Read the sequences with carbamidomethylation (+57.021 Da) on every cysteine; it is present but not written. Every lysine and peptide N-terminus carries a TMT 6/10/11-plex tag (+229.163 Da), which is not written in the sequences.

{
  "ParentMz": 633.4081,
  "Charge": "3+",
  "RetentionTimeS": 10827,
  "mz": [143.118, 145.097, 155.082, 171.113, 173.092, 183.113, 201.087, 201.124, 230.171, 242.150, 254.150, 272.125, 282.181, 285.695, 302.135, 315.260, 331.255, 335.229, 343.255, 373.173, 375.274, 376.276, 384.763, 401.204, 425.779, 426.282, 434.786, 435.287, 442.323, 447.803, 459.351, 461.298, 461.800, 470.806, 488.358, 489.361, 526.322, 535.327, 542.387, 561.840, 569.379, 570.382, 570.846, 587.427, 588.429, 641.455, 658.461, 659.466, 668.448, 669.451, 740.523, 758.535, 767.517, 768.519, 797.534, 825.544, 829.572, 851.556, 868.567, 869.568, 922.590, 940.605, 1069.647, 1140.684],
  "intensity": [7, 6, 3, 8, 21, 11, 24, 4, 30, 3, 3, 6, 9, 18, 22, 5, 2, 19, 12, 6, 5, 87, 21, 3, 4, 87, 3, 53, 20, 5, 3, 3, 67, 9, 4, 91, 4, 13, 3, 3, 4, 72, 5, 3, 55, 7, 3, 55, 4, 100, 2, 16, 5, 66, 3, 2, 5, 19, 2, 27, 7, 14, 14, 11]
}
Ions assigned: {"669.451": "b4", "489.361": "y2", "376.276": "y1", "570.382": "b3", "768.519": "b5", "588.429": "y3", "659.466": "y4", "230.171": "tag ion", "869.568": "b6", "201.087": "AE internal", "302.135": "TAE internal", "173.092": "TA internal", "442.323": "b2", "851.556": "b6-H2O", "758.535": "y5", "1069.647": "b8", "940.605": "b7", "343.255": "b1", "183.113": "VT-H2O internal", "1140.684": "b9", "470.806": "y7-H2O 2+", "171.113": "AV internal", "641.455": "y4-H2O", "922.590": "b7-H2O", "143.118": "AV-CO internal", "145.097": "TA-CO internal", "272.125": "AEA internal", "373.173": "TAEA internal", "829.572": "y6", "315.260": "a1", "201.124": "VT internal", "542.387": "a3", "242.150": "AVA internal", "401.204": "VTAE internal", "155.082": "TA-H2O internal", "740.523": "a5"}
Peptide matches:
1. IVQVVTAEAVAVLK, 99%
Molecular formula: C82[13C]8H158N18[15N]2O23
Precursor error: +0.4 ppm
Intensity explained: 70%
Bonds covered: 13 of 13
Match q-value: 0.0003
Protein: Microtubule-associated protein 2 (MAP2, P11137)
Protein positions: 94-107
Precursor neutral mass: 1897.202 Da

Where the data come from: This one is from Homo sapiens. Experimental condition: material: lung tissue; clinical group: never-smoker lung adenocarcinoma without EGFR or ALK alteration; extract: tryptic peptides, high-pH reversed-phase fraction, global proteome; fraction: 22. The protein sample was treated with trypsin for digestion. Instrument: Q Exactive, HCD.